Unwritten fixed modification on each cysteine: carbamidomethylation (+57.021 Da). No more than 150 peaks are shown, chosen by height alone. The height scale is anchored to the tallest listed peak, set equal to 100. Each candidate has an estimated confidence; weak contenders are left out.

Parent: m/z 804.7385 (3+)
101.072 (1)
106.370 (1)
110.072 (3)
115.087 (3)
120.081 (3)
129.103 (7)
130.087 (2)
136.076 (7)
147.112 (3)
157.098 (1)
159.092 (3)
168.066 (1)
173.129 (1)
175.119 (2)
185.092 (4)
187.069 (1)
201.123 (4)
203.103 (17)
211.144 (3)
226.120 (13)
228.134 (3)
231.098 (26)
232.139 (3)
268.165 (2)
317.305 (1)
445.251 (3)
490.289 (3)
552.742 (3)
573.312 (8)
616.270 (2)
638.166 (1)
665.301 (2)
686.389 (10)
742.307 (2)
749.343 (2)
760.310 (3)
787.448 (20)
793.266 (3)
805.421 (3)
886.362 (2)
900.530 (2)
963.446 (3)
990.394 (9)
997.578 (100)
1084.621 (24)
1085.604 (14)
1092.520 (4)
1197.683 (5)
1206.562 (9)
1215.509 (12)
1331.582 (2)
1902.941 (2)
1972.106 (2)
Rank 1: TEADDKENSPQISPLTLQNVGR
Assignment confidence: confident, 99%
Theoretical neutral mass: 2411.1928 Da
Intensity explained: 76%
Bonds covered: 12 of 21
From protein: Uncharacterized protein (Tb03.3K10.370, Q57V56)
Residues: 346-367
Species: Trypanosoma brucei
Measured neutral mass: 2411.194 Da
Residues whose order the peaks leave open: T1-E2, A3-S9, P10-Q11, N19-V20
Peak annotations:
y1+	175.119
y2+	232.139
y4+	445.251
y5+	573.312
y6+	686.389
y7+	787.448
y8+	900.530
y9+	997.578
y10+	1084.621
y11+	1197.683
b2+	231.098
b9+	990.394
b11+	1215.509
y9-H2O++	490.289
a2+	203.103
internal-VG-CO	129.103
internal-VG	157.098
internal-IS-CO	173.129
internal-SP	185.092
internal-AD	187.069
internal-IS	201.123
internal-PL	211.144
internal-PQ	226.120
imm(Q)	101.072

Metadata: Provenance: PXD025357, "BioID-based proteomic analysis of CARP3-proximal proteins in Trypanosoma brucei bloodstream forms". The analysed material came from Trypanosoma brucei. The study asks which proteins lie close to the flagellar tip protein CARP3, which is needed for social motility and tsetse fly salivary gland colonization in Trypanosoma brucei. Sample details: material: cells; time: bloodstream form. Digest: trypsin. Recorded on Q Exactive. Charge deconvolution was applied to those fragments whose charge was readable.